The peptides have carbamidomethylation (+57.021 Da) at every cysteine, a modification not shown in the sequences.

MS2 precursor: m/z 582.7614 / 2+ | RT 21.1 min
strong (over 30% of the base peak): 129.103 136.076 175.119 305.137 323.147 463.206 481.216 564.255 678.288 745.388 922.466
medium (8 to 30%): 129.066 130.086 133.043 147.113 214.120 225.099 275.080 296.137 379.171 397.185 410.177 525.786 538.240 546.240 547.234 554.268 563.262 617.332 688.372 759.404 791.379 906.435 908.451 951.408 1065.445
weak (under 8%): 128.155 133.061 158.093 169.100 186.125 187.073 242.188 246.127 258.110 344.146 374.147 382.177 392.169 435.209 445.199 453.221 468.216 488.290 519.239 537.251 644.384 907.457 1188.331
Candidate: VNCIDCLDR (confidence 99%)
Formula: C45H77N15O17S2 | Backbone bonds with an ion: 6 of 8 | Observed mass: 1163.508 Da
Peak identities:
y(5): 678.29
y(1): 175.12
y(7): 951.41
y(6): 791.38
b(2): 214.12
y(4): 563.26
y(4)-NH3: 546.24
C(cam) immonium: 133.04
y(8): 1065.45
a(2): 186.13
b(3): 374.15
y(1)-NH3: 158.09

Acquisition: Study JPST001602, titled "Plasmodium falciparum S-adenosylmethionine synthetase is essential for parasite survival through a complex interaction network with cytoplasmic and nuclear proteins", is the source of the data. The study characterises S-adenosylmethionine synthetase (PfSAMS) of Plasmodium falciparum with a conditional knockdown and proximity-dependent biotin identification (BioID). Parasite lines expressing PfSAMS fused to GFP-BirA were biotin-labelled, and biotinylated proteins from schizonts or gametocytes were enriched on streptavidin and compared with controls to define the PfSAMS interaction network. Cleaved with trypsin. Spectra were acquired by HCD fragmentation.